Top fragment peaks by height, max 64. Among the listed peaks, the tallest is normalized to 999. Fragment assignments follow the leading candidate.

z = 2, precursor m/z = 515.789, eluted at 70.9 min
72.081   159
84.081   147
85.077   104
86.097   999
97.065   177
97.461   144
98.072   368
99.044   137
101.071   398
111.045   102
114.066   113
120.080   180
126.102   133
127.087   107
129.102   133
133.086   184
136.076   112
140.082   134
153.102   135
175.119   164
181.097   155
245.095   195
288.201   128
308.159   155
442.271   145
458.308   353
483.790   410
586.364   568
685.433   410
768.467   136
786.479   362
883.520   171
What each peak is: y1 (175.119), y2 (288.201), y4 (458.308), y5 (586.364), y6 (685.433), y7 (786.479), y8 (883.520), y8^2+ (442.271), b2 (245.095), y7-H2O (768.467), b2-CH4SO (181.097), prec-CH4SO^2+ (483.790), V immonium (72.081), L/I immonium (86.097), Q immonium (101.071)
Matches:
* M(ox)PTVQGILR - 99%
Calculated monoisotopic mass: 1029.5641 Da; Intensity explained: 65%; Backbone bonds with an ion: 7 of 8; Protein match: glutamate--tRNA ligase (CHLRE_11g467547v5, A8JF35); Residues: 497-505; Species: Chlamydomonas reinhardtii; Observed mass: 1029.563 Da; Order not fixed by the main ion series: G6-I7

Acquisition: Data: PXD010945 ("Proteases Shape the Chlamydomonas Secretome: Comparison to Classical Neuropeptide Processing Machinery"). Species: Chlamydomonas reinhardtii. Experimental condition: material: soluble secretome of mating gametes; extract: SDS-PAGE gel slice, tryptic digest. Proteins were proteolysed with trypsin. The peptides were measured on Orbitrap Fusion.